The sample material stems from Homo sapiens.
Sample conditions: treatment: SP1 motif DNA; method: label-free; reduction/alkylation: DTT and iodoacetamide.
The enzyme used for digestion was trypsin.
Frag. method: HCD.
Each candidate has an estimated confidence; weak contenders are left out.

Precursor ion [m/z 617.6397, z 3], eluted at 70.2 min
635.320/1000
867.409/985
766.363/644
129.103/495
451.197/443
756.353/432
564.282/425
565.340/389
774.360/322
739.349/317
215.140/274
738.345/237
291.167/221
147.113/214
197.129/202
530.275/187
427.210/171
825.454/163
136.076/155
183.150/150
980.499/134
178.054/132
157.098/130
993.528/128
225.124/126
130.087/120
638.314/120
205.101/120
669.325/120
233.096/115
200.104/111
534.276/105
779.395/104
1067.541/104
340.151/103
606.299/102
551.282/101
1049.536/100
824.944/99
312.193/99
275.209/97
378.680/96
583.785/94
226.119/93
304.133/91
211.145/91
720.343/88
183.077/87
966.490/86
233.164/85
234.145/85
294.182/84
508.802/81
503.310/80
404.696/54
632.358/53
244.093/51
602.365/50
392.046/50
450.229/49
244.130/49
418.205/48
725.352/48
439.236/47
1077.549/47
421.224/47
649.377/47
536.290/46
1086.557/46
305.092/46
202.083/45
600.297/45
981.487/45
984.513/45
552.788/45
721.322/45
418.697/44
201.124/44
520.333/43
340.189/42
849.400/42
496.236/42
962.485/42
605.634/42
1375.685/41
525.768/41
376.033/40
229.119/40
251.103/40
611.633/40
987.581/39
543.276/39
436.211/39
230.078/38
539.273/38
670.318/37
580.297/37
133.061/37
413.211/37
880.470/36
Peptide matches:
1. ELDKSNSPLTMALC[+57.0215]GSK - 0.99
Chemical formula: C76H131N21O28S2 | Calculated monoisotopic mass: 1849.8914 Da | Precursor error: +3.2 ppm | Cleavages seen: 10 of 16 | Measured neutral mass: 1849.897 Da
Peak identities:
| m/z | ion |
|---|---|
| 129.103 | y1-H2O |
| 130.087 | y1-NH3 |
| 147.113 | y1 |
| 183.150 | internal PL-CO |
| 201.124 | internal LD-CO |
| 202.083 | internal SN |
| 205.101 | internal TM-CO |
| 211.145 | internal PL |
| 215.140 | a2 |
| 225.124 | b2-H2O |
| 229.119 | internal LD |
| 233.096 | internal TM |
| 234.145 | y2 |
| 244.130 | internal DK |
| 291.167 | y3 |
| 294.182 | internal PLT-H2O |
| 304.133 | internal TMA |
| 305.092 | internal C[+57.0215]GS |
| 312.193 | internal PLT |
| 340.151 | b3-H2O |
| 378.680 | b7-H2O^2 |
| 427.210 | b8-H2O^2 |
| 436.211 | b8^2 |
| 451.197 | y4 |
| 530.275 | y10-H2O^2 |
| 534.276 | b10-H2O^2 |
| 539.273 | y10^2 |
| 543.276 | b10^2 |
| 564.282 | y5 |
| 611.633 | precursor-H2O^3 |
| 635.320 | y6 |
| 669.325 | b6-H2O |
| 756.353 | b7-H2O |
| 766.363 | y7 |
| 774.360 | b7 |
| 849.400 | y8-H2O |
| 867.409 | y8 |
| 962.485 | y9-H2O |
| 966.490 | b9-H2O |
| 980.499 | y9 |
| 984.513 | b9 |
| 1067.541 | b10-H2O |
| 1077.549 | y10 |